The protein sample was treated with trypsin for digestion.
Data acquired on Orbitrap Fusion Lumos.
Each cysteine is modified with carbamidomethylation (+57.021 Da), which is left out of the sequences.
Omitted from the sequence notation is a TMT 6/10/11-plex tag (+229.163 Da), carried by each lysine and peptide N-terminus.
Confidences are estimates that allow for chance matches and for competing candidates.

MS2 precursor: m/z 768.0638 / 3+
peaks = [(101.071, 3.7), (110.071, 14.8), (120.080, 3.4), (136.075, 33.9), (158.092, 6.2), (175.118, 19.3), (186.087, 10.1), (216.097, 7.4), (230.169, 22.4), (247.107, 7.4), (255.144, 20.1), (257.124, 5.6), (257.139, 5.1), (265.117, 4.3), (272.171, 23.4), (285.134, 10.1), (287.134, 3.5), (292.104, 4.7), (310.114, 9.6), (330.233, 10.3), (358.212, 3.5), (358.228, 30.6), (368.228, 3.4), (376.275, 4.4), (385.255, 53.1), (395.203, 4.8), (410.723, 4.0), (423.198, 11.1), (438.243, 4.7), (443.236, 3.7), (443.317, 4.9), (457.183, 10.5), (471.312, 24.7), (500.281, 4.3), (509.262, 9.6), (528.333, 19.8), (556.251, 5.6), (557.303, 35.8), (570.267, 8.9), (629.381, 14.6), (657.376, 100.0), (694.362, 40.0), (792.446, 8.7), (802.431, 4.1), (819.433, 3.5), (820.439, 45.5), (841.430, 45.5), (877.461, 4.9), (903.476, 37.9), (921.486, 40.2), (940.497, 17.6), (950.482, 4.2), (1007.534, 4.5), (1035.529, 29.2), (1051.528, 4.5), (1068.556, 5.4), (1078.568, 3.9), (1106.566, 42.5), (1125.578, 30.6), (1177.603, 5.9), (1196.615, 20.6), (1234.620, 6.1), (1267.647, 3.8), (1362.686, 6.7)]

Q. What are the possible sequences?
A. QIGEYTNAAGQVFHGDIPR (0.99)

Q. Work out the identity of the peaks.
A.
ion	m/z
imm(Q)	101.071
imm(H)	110.071
imm(F)	120.080
imm(Y)	136.075
y1-NH3	158.092
y1	175.118
int NA	186.087
int TN	216.097
tag ion	230.169
int YT-H2O	247.107
y2-NH3	255.144
int NAA	257.124
int FH-CO	257.139
int YT	265.117
y2	272.171
int FH	285.134
int TNA	287.134
int HGD	310.114
a1	330.233
b1	358.228
y3-NH3	368.228
y3	385.255
int HGDI	423.198
a2	443.317
int FHGD	457.183
b2	471.312
y4	500.281
b3	528.333
y5	557.303
a4	629.381
b4	657.376
y6	694.362
a5	792.446
b5-H2O	802.431
b5	820.439
y7	841.430
b6-H2O	903.476
b6	921.486
y8	940.497
a7	1007.534
b7	1035.529
y9-NH3	1051.528
y9	1068.556
a8	1078.568
b8	1106.566
y10	1125.578
b9	1177.603
y11	1196.615
b10	1234.620
y12	1267.647
b11	1362.686

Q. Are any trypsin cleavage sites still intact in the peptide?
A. There are none.

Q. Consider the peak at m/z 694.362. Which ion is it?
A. The m/z 694.362 peak is y6, meaning the last 6 residues (HGDIPR), charge 1+.

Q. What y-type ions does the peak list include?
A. y1, y2, y3, y4, y5, y6, y7, y8, y9, y10, y11 and y12.